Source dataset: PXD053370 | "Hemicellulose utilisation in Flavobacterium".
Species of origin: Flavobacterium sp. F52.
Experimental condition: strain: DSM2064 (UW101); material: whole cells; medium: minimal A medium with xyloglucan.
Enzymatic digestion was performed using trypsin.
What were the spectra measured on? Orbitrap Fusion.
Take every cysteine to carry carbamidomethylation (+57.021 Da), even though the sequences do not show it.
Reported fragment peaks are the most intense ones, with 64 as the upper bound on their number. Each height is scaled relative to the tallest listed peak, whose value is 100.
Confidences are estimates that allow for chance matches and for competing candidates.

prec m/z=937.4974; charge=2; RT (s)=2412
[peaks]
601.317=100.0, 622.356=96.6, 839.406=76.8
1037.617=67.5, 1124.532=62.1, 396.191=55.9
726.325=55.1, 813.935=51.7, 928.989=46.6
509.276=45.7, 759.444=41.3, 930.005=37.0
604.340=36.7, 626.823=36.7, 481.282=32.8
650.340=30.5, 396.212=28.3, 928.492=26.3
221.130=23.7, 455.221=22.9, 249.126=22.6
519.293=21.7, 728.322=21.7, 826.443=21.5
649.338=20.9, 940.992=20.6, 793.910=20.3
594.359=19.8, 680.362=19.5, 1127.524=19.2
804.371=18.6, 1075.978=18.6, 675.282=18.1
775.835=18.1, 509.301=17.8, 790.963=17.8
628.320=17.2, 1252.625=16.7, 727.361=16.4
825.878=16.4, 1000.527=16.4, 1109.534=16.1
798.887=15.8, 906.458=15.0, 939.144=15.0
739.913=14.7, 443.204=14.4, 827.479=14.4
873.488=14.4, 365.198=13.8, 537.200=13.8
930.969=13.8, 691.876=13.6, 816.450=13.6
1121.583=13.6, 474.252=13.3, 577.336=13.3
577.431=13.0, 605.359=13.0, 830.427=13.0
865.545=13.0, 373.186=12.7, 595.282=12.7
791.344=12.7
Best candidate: TFFLLKPNTYMNLSGK - 90%
Elemental formula: C88H136N20O23S; Monoisotopic mass: 1872.9808 Da; Precursor error: -0.3 ppm; Intensity explained: 33%; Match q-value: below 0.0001; From protein: Peptidyl-tRNA hydrolase (pth, A0AAC9D0T5); Precursor neutral mass: 1872.980 Da
Fragment annotation: b5 = 622.356 | y10 = 1124.532 | b3 = 396.191 | parent-17^2 = 928.989 | b4 = 509.276 | b5-18 = 604.340 | y11^2 = 626.823 | b8^2 = 481.282 | parent-18^2 = 928.492 | a2 = 221.130 | b2 = 249.126 | y6 = 649.338 | y11 = 1252.625 | b12-17^2 = 727.361 | y13^2 = 739.913